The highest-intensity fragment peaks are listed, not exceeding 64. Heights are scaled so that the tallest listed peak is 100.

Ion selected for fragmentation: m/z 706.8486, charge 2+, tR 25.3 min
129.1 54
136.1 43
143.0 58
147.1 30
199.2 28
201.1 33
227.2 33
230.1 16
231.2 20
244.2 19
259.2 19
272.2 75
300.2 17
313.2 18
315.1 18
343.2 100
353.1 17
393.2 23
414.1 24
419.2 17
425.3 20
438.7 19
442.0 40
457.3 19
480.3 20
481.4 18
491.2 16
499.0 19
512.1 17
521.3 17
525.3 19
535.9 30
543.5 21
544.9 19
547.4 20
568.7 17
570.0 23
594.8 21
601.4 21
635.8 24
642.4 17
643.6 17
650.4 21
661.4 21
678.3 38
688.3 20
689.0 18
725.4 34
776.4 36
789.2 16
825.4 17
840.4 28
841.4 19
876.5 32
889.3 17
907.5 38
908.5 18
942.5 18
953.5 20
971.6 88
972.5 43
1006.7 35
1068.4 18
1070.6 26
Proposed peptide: AAEAVMDGFKVM(+15.99)K, secure, 99%
Modified residues: oxidation on M12
Chemical formula: C61H101N15O19S2
Explained intensity: 42%
Cleavages seen: 9 of 12
Measured neutral mass: 1411.683 Da
Labelled peaks: 147.1 [y1] | 393.2 [y3] | 521.3 [y4] | 725.4 [y6] | 840.4 [y7] | 971.6 [y8] | 1070.6 [y9] | 535.9 [y9 2+] | 635.8 [y11 2+] | 143.0 [b2] | 272.2 [b3] | 343.2 [b4] | 688.3 [b7] | 129.1 [y1-H2O] | 650.4 [y5-H2O] | 953.5 [y8-H2O] | 244.2 [a3] | 841.4 [y7 isotope] | 972.5 [y8 isotope]

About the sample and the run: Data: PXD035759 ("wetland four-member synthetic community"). The sample: organism: Ruminiclostridium cellulolyticum + Desulfovibrio vulgaris + Methanospirillum hungatei + Methanosaeta concilii; strain: H10 + Hildenborough + JF-1 + GP6; material: cells (quad-culture cell pellet); medium: modified VM medium with 10 g/L cellulose. The sample was digested using trypsin. The instrument was LTQ Orbitrap Elite, and the fragmentation method was HCD. Fragment m/z values are accurate only to about 0.5.